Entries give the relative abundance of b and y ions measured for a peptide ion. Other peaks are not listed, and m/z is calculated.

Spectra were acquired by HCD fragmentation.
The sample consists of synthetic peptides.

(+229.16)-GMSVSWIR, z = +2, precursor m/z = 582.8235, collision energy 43
175.119 999 y1
287.192 190 b1
288.203 120 y2
418.232 170 b2
474.282 50 y3
505.264 450 b3
561.314 70 y4
604.333 400 b4
691.365 709 b5
747.415 60 y6
877.444 70 b6
878.455 100 y7

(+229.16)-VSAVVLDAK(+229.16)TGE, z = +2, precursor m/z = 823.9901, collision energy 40
329.239 719 b1
416.271 519 b2
487.308 919 b3
586.376 999 b4
663.387 190 y4
671.429 200 b9++
685.445 669 b5
721.953 60 b10++
734.425 729 y5
798.529 270 b6
849.452 270 y6
913.556 599 b7
962.536 280 y7
984.593 130 b8
1061.604 230 y8
1160.672 120 y9
1231.710 90 y10
1318.742 180 y11

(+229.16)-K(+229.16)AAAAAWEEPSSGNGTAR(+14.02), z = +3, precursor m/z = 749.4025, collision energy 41
189.135 320 y1
260.172 20 y2
294.218 50 b1++
329.736 70 b2++
365.255 420 b3++
400.773 639 b4++
418.241 80 y4
430.715 40 y9++
436.292 999 b5++
471.810 839 b6++
532.284 40 y5
564.850 190 b7++
587.428 130 b1
589.305 90 y6
629.371 200 b8++
658.465 80 b2
676.337 140 y7
693.893 110 b9++
729.502 140 b3
763.369 260 y8
800.539 190 b4
860.422 579 y9
871.577 300 b5
942.614 280 b6
989.465 110 y10
1118.507 120 y11
1128.693 30 b7
1257.736 40 b8
1304.587 30 y12
1375.624 20 y13

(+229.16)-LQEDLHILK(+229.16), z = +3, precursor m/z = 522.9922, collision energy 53
343.254 539 b1
376.276 569 y1
471.313 290 b2
489.360 519 y2
600.355 170 b3
602.444 150 y3
715.382 999 b4
828.466 70 b5

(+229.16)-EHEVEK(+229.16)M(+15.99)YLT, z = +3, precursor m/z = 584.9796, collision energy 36
120.066 98 y1
233.150 98 y2
248.639 311 b2++
313.161 999 b3++
359.213 213 b1
362.695 393 b4++
427.216 393 b5++
496.272 950 b2
605.845 737 b6++
625.314 721 b3
629.334 131 y8++
679.363 524 b7++
724.383 131 b4
760.895 164 b8++
853.425 164 b5
900.506 49 y5
1029.549 49 y6

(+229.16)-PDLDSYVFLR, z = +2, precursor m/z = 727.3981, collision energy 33
175.119 759 y1
288.203 70 y2
435.271 70 y3
442.250 999 b2
534.340 40 y4
555.334 100 b3
670.361 879 b4
697.403 30 y5
757.393 160 b5
784.435 959 y6
899.462 100 y7
920.456 350 b6
1012.546 490 y8
1019.525 420 b7
1127.573 40 y9
1166.593 250 b8
1279.677 170 b9

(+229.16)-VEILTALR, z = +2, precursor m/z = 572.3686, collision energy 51
175.119 669 y1
288.203 60 y2
329.239 260 b1
359.240 50 y3
458.281 999 b2
460.288 50 y4
571.365 559 b3
573.372 40 y5
684.449 210 b4
686.456 60 y6
785.497 60 b5
815.499 30 y7

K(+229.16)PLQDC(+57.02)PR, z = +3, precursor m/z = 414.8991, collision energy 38
175.119 999 y1
272.172 420 y2
432.202 889 y3
455.318 490 b2
547.229 440 y4
568.402 180 b3
675.288 679 y5
788.372 589 y6

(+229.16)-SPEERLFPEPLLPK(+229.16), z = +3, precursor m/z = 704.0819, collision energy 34
237.168 50 y2++
317.202 320 b1
376.276 80 y1
398.778 90 y5++
414.724 150 b5++
471.266 60 b6++
473.328 999 y2
511.826 30 y7++
543.298 230 b3
544.801 190 b7++
586.413 140 y3
593.327 40 b8++
657.848 869 b9++
672.340 60 b4
699.497 20 y4
706.375 80 b10++
719.953 100 y10++
762.917 260 b11++
784.474 300 y11++
796.549 410 y5
819.459 320 b12++
897.522 310 y13++
1022.645 90 y7
1088.594 20 b7
1314.689 20 b9
1637.910 20 b12

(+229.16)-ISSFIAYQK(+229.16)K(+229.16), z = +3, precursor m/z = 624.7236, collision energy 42
343.254 769 b1
376.276 999 y1
430.286 250 b2
431.300 70 y3++
512.831 160 y4++
517.318 390 b3
548.350 180 y5++
604.892 90 y6++
664.387 639 b4
678.426 100 y7++
721.942 50 y8++
733.534 180 y2
748.948 50 b9++
765.458 270 y9++
777.471 380 b5
848.508 420 b6
861.592 120 y3
1011.571 110 b7
1024.656 150 y4
1095.693 260 y5
1139.630 50 b8
1208.777 70 y6

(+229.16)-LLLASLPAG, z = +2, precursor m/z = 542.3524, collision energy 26
244.129 999 y3
357.213 30 y4
456.338 30 b2
569.422 70 b3
640.460 100 b4
727.492 529 b5
840.576 879 b6

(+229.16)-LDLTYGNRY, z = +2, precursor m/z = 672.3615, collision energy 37
182.081 80 y1
338.182 50 y2
343.254 210 b1
458.281 849 b2
509.247 120 y4
571.365 360 b3
581.825 210 b8++
773.358 160 y6
835.476 210 b5
886.442 999 y7
892.498 270 b6
1001.469 430 y8
1006.541 220 b7

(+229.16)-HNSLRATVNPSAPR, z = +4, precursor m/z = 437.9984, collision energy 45
175.119 999 y1
264.150 120 y5++
272.172 350 y2
279.835 80 b5+++
284.656 300 b3++
341.198 40 b4++
343.209 270 y3
367.229 50 b1
419.248 300 b5++
430.241 719 y4
454.767 90 b6++
505.291 270 b7++
527.294 529 y5
554.825 60 b8++
568.304 130 b3
611.846 90 b9++
681.388 90 b4